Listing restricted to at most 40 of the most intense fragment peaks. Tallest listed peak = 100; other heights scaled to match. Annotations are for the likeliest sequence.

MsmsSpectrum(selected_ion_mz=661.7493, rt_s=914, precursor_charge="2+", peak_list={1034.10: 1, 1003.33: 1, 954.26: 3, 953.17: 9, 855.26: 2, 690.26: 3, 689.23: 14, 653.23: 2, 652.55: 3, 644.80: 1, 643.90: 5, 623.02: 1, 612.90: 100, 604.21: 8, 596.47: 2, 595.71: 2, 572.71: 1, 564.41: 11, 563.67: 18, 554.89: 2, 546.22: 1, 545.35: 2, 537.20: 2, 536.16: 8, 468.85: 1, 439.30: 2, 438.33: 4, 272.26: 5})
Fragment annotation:
ion	m/z
y2	272.26
y4-H3PO4	438.33
y4	536.16
y4 M+1	537.20
b4-H2O	545.35
b4	563.67
parent-H3PO4^2	612.90
b6-H3PO4	689.23
b6-H3PO4 M+1	690.26
b8-H3PO4	953.17
b8-H3PO4 M+1	954.26
ID: YRNEGS(+79.97)PS(+79.97)PR
Posterior probability: 99%
Other possibilities: n/a
Modifications: phosphorylation on S6 and phosphorylation on S8
Molecular formula: C48H77N17O23P2
Monoisotopic mass: 1321.4853 Da
Intensity explained: 78%
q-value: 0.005
Source protein: Zinc finger CCCH domain-containing protein 13 (Zc3h13, E9Q784)
Stretches of unproven order: Y1-E4, G5-S6, P7-S8, P9-R10

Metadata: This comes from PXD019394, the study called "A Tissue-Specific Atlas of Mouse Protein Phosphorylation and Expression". Organism: Mus musculus. Sample details: run type: fraction series; material: testis; extract: phosphopeptides, SCX-IMAC enrichment; fraction: 8. Digestion protease: trypsin. Acquisition details: instrument LTQ Orbitrap, fragmentation CID. Fragments were measured at unit resolution, so match them within 0.5 m/z.